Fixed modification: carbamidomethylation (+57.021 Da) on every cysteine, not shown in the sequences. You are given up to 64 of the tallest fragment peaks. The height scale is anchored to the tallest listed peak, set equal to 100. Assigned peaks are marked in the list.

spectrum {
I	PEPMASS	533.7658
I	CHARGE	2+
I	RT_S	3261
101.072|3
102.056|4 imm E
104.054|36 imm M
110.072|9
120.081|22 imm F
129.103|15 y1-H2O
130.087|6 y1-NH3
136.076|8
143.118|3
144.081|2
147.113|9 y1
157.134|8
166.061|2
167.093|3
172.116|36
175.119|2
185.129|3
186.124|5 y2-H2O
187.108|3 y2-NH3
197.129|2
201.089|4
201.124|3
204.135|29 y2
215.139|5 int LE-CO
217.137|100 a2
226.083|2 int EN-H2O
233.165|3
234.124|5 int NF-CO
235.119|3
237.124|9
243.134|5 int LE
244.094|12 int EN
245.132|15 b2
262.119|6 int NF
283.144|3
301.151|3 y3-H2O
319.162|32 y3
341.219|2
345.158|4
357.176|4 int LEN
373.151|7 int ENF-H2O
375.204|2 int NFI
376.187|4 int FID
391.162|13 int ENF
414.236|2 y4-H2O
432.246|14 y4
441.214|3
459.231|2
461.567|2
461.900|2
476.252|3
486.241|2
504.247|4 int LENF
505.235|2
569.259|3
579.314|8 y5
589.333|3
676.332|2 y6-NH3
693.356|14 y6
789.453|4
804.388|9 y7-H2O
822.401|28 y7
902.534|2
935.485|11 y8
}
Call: MLENFIDGK
Confidence: 99%
Modifications: none
Molecular formula: C47H75N11O15S
Precursor error: +0.5 ppm
Matched intensity: 76%

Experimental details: Origin (species): Homo sapiens. Experimental condition: material: liver tissue; method: LC-MS/MS, Q Exactive HF. Fragmentation by HCD.